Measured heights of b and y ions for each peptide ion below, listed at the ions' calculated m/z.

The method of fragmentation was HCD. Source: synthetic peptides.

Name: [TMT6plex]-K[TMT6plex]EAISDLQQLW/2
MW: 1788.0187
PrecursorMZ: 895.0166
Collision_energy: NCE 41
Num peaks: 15
205.097 6 y_1
318.181 2 y_2
494.316 5 b_5²⁺
551.829 100 b_6²⁺
587.428 5 b_1
608.371 12 b_7²⁺
672.400 14 b_8²⁺
716.471 7 b_2
736.430 2 b_9²⁺
787.508 7 b_3
900.592 4 b_4
987.624 2 b_5
1102.651 18 b_6
1215.735 4 b_7
1343.793 2 b_8

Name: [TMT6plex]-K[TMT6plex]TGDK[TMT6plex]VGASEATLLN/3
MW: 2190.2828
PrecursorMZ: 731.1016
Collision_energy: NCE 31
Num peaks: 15
133.061 71 y_1
246.145 71 y_2
294.218 2 b_1²⁺
359.229 5 y_3
430.766 26 b_4²⁺
460.277 2 y_4
587.428 5 b_1
658.929 12 b_6²⁺
766.474 5 b_9²⁺
830.995 24 b_10²⁺
860.524 10 b_4
866.514 38 b_11²⁺
917.038 100 b_12²⁺
973.580 62 b_13²⁺
1030.122 10 b_14²⁺

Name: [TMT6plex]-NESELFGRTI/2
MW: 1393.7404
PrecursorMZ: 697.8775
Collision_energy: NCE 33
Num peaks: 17
132.102 3 y_1
233.150 28 y_2
344.213 23 b_1
389.251 3 y_3
446.272 10 y_4
473.256 36 b_2
560.288 11 b_3
581.806 100 b_8²⁺
593.341 14 y_5
632.330 25 b_9²⁺
706.425 34 y_6
802.414 52 b_5
835.467 6 y_7
922.499 28 y_8
949.483 25 b_6
1006.504 10 b_7
1051.542 13 y_9

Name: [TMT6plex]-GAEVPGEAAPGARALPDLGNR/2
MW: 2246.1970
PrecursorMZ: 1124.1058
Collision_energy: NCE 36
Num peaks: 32
175.119 12 y_1
287.192 6 b_1
346.183 2 y_3
358.229 6 b_2
459.267 100 y_4
487.271 49 b_3
586.340 35 b_4
618.844 2 y_12²⁺
671.347 9 y_6
683.393 3 b_5
689.881 7 y_14²⁺
696.875 1 b_13²⁺
740.414 2 b_6
784.431 4 y_7
788.936 2 b_15²⁺
831.440 12 y_17²⁺
855.468 7 y_8
869.457 12 b_7
880.974 16 y_18²⁺
894.976 14 b_17²⁺
940.494 7 b_8
945.495 2 y_19²⁺
981.014 2 y_20²⁺
1011.531 15 b_9
1037.050 7 b_20²⁺
1108.584 2 b_10
1236.681 4 y_12
1378.755 3 y_14
1392.743 2 b_13
1576.865 2 b_15
1661.872 3 y_17
1788.944 20 b_17

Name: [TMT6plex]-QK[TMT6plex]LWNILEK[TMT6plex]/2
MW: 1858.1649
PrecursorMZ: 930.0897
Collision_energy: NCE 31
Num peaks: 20
358.229 13 b_1
376.276 100 y_1
505.318 40 y_2
618.402 40 y_3
621.392 7 b_6²⁺
677.934 20 b_7²⁺
715.487 27 b_2
731.486 13 y_4
742.456 27 b_8²⁺
751.479 33 y_8²⁺
828.571 33 b_3
845.529 33 y_5
1014.650 27 b_4
1031.609 47 y_6
1128.693 27 b_5
1144.693 33 y_7
1241.777 40 b_6
1354.861 27 b_7
1483.904 33 b_8
1501.951 20 y_8

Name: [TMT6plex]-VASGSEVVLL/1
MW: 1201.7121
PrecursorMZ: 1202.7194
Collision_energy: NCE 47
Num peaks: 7
329.239 100 b_1
400.276 48 b_2
487.308 30 b_3
544.329 35 b_4
631.361 37 b_5
760.404 31 b_6
859.472 4 b_7

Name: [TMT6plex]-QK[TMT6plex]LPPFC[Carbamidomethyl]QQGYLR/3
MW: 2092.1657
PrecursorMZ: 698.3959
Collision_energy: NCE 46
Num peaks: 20
120.081 19 F immonium
175.119 60 y_1
288.203 7 y_2
358.247 100 b_2²⁺
414.789 61 b_3²⁺
451.266 3 y_3
463.315 14 b_4²⁺
508.288 14 y_4
511.842 2 b_5²⁺
585.376 10 b_6²⁺
636.346 9 y_5
665.391 3 b_7²⁺
715.487 25 b_2
764.405 7 y_6
828.571 11 b_3
924.436 14 y_7
1071.504 11 y_8
1168.557 17 y_9
1265.609 21 y_10
1378.694 2 y_11

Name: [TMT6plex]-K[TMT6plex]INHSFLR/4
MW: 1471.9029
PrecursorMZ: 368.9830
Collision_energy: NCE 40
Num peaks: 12
175.119 74 y_1
288.203 32 y_2
294.218 41 b_1²⁺
317.876 2 b_4³⁺
330.185 3 y_5²⁺
350.760 33 b_2²⁺
407.781 100 b_3²⁺
435.271 34 y_3
476.311 4 b_4²⁺
522.303 43 y_4
587.428 5 b_1
814.555 2 b_3